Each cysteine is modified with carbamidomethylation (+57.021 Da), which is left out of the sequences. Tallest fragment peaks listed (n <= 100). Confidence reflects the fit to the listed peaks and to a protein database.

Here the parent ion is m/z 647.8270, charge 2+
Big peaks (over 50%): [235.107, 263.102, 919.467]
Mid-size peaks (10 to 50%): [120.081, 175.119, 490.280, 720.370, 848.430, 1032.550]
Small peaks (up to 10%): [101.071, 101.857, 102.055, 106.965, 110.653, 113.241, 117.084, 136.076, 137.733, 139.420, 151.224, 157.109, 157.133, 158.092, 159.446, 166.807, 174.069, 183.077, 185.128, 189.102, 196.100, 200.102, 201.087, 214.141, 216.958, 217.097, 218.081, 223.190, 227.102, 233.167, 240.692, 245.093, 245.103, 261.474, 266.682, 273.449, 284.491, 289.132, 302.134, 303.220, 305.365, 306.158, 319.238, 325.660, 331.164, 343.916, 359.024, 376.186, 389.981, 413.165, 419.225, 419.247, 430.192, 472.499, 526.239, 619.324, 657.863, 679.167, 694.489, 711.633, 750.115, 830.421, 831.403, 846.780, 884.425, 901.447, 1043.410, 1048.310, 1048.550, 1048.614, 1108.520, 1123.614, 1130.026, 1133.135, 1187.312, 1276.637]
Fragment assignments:
175.119  y1
306.158  y2
419.247  y3
490.280  y4
619.324  y5
720.370  y6
848.430  y7
919.467  y8
1032.550  y9
263.102  b2
376.186  b3
157.109  y1-H2O
158.092  y1-NH3
289.132  y2-NH3
830.421  y7-H2O
831.403  y7-NH3
901.447  y8-H2O
245.093  b2-H2O
430.192  b4-NH3
235.107  a2
157.133  LA-CO internal
183.077  EA-H2O internal
185.128  LA internal
200.102  AQ internal
201.087  EA internal
302.134  TEA internal
101.071  Q immonium
102.055  E immonium
120.081  F immonium
Assignment: N[Deamidated]FLAQTEALMR (firm)
Modified residues: deamidation on N1
Calculated monoisotopic mass: 1293.6387 Da
Share of listed intensity explained: 77%
Bonds covered: 9 of 10
From protein: Glucose-6-phosphate isomerase (GPI, P06744)
Protein positions: 428-438
Species: Homo sapiens
Residues whose order the peaks leave open: N1-F2

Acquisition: Sample source (organism): Homo sapiens. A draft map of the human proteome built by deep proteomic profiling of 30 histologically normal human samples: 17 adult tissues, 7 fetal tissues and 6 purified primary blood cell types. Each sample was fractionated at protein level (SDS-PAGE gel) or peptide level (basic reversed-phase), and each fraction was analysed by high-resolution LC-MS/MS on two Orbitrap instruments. Sample conditions: clinical group: histologically normal; time: adult; material: monocytes; extract: basic reversed-phase peptide fractionation; method: basic reversed-phase fractionation, LTQ Orbitrap Velos; fraction: 22. Dissociation method: HCD.